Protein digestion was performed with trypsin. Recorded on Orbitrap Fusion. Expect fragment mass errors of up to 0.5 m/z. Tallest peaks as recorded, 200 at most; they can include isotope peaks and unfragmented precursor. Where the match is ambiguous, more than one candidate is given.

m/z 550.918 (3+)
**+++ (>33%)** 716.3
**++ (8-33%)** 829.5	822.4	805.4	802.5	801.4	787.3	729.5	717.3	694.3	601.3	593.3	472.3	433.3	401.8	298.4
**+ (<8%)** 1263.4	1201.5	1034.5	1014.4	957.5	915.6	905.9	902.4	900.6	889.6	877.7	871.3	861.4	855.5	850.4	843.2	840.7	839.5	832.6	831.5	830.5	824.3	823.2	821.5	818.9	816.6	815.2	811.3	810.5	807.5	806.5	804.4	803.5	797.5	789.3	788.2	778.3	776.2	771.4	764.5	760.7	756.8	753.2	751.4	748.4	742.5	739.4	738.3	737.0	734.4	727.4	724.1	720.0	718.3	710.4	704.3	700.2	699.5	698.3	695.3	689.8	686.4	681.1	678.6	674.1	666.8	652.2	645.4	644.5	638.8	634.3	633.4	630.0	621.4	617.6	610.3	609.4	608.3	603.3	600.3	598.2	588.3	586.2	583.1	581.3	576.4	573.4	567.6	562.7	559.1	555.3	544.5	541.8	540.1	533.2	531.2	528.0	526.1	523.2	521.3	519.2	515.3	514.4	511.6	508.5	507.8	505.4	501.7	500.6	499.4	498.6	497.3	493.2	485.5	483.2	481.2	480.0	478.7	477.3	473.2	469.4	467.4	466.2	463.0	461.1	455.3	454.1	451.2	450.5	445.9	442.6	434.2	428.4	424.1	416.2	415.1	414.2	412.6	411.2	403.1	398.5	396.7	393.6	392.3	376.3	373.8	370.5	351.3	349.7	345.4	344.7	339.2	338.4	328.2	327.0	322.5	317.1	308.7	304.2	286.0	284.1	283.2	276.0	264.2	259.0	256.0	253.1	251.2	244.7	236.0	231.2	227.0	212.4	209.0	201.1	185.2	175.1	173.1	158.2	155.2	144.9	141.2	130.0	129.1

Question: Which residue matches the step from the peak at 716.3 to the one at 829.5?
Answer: Observed difference: 113.2. Matching residue: leucine or isoleucine (L/I). Residue mass: 113.1.

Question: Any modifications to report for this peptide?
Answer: Yes, this peptide carries carbamidomethylation on C10.

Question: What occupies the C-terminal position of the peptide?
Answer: R (arginine).

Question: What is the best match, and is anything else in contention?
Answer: RVSEEDIQTC(+57.02)EER
Assignment confidence: very high
Next best: n/a

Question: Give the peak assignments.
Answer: 716.3 -> b6, 694.3 -> y5, 717.3 -> b6 M+1, 822.4 -> y6, 829.5 -> b7, 805.4 -> y6-NH3, 593.3 -> y4, 472.3 -> b4, 801.4 -> a7, 433.3 -> y3, 806.5 -> y6-NH3 M+1, 304.2 -> y2, 695.3 -> y5 M+1, 957.5 -> b8, 823.2 -> y6 M+1, 830.5 -> b7 M+1, 473.2 -> b4 M+1, 434.2 -> y3 M+1

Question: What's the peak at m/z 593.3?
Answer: Peak m/z 593.3 -> y4: the last 4 residues (CEER), charge 1+.

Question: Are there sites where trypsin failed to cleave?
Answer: 1 altogether: after R1.

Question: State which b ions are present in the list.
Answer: b4, b6, b7 and b8.

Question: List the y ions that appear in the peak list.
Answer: y2, y3, y4, y5 and y6.